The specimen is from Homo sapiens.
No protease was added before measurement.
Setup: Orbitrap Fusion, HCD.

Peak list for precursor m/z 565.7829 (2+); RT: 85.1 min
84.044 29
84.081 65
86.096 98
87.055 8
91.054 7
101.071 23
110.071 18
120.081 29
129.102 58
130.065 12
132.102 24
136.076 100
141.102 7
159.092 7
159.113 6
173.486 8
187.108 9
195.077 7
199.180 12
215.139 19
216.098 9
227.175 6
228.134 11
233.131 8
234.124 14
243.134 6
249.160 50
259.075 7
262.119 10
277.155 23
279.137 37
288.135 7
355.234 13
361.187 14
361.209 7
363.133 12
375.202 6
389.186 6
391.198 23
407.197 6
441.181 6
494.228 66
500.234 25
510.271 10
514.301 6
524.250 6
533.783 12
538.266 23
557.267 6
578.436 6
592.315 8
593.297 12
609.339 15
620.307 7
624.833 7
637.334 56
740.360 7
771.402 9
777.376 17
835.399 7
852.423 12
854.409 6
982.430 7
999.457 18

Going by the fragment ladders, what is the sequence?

The uncharged mass of the precursor at m/z 565.7829 (2+) is 1129.551 Da.

We read the y series from the C-terminus, starting from water plus a proton (19.018):
y1 132.102: +113.084 = L/I
y2 279.137: +147.035 = M(+15.99)
y3 407.197: +128.060 = Q
y4 494.228: +87.031 = S
y5 593.297: +99.069 = V
y6 740.360: +147.063 = F
y7 854.409: +114.049 = N
What remains between the final y ion and the whole peptide (MH+)? 276.15 = possibly L/I + Y

Start at 1.007 (a proton) and follow the b series from the N-terminus:
b2 277.155: +276.148 = possibly L/I + Y
b3 391.198: +114.043 = N
b4 538.266: +147.068 = F
b5 637.334: +99.068 = V
b7 852.423: +215.089 = possibly N + T, or Q + S
b8 999.457: +147.034 = M(+15.99)
MH+ - H2O - last b ion: 113.09 = L/I

What the steps support is <276.148>NFVSQM[+15.9949]L; they leave the rest open. Mass does not tell L from I, so L stands for either.

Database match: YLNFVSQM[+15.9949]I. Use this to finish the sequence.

The gap of 276.148 is YL, calculated 276.147.
Peptide mass: 1129.548 Da (calculated).

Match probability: 99%
Identified fragments: y1 at 132.102, y2 at 279.137, y3 at 407.197, y4 at 494.228, y5 at 593.297, y6 at 740.360, y7 at 854.409, b2 at 277.155, b3 at 391.198, b4 at 538.266, b5 at 637.334, b7 at 852.423, b8 at 999.457, y2-64 at 215.139, y3-18 at 389.186, b5-17 at 620.307, b7-17 at 835.399, b8-17 at 982.430, a2 at 249.160, a4 at 510.271, a5 at 609.339, precursor-64^2 at 533.783, precursor-17^2 at 557.267, internal VS-28 at 159.113, internal VS at 187.108, internal SQ at 216.098, internal LN at 228.134, internal NF-28 at 234.124, internal NF at 262.119, internal NFV at 361.187, internal SQM[+15.9949] at 363.133, internal LNF at 375.202, imm. Q-17 at 84.044, imm. L/I at 86.096, imm. N at 87.055, imm. Q at 101.071, imm. F at 120.081, imm. Y at 136.076